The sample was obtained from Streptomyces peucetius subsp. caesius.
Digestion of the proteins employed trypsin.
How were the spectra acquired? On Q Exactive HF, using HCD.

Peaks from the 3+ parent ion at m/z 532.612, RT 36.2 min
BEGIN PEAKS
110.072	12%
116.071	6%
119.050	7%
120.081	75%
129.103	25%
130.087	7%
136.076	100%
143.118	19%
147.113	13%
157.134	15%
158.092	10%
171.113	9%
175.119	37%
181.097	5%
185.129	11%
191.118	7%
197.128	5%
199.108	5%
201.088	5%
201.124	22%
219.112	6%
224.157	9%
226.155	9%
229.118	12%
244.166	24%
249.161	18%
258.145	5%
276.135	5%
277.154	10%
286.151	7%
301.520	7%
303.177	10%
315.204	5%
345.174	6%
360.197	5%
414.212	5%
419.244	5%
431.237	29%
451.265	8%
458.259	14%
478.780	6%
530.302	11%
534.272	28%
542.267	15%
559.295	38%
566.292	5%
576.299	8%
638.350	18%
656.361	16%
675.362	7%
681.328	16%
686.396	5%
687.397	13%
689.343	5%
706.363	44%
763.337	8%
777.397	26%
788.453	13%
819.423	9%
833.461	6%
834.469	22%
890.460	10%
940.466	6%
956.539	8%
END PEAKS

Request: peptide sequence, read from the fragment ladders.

Neutral mass 1594.814 Da (precursor m/z 532.612, 3+).

With water plus a proton (19.018) as the starting point, the y ladder from the C-terminus reads:
y1 175.119: +156.101 = R
y2 303.177: +128.058 = Q
y3 431.237: +128.060 = Q
y4 559.295: +128.058 = Q
y5 706.363: +147.068 = F
y6 777.397: +71.034 = A
y7 940.466: +163.069 = Y
What remains between the final y ion and the whole peptide (MH+)? 655.36 = residues not identified by this step

b series read N-terminus first; origin at a proton (1.007):
b? 345.174: +344.167 = residues not identified by this step
b? 458.259: +113.085 = L/I
b? 656.361: +198.102 = possibly P + T (order not shown)
b? 819.423: +163.062 = Y
b? 890.460: +71.037 = A

That gives <344.167>L<198.102>YAFQQQR; these steps do not settle the rest. Each L may be isoleucine.

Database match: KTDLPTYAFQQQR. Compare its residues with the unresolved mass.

KTD accounts for the 344.167 gap (calc. 344.170).
PT accounts for the 198.102 gap (calc. 198.100).
Peptide mass: 1594.810 Da (calculated).

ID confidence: 99%
Annotation: 136.076 [imm. Y] | 120.081 [imm. F] | 706.363 [y5] | 559.295 [y4] | 175.119 [y1] | 431.237 [y3] | 777.397 [y6] | 638.350 [b6-H2O] | 656.361 [b6] | 542.267 [y4-NH3] | 458.259 [b4] | 303.177 [y2] | 890.460 [b8] | 158.092 [y1-NH3] | 819.423 [b7] | 171.113 [internal PT-CO] | 191.118 [internal AF-CO] | 286.151 [y2-NH3] | 345.174 [b3] | 219.112 [internal AF] | 940.466 [y7] | 181.097 [internal PT-H2O] | 414.212 [y3-NH3] | 689.343 [y5-NH3] | 276.135 [internal FQ] | 199.108 [internal PT]
Probable co-eluting peptide: VEFGVVAGQR, 2+, precursor 531.29. Ions: 229.118 [b2] | 360.197 [y3] | 530.302 [y5] | 686.396 [y7] | 833.461 [y8]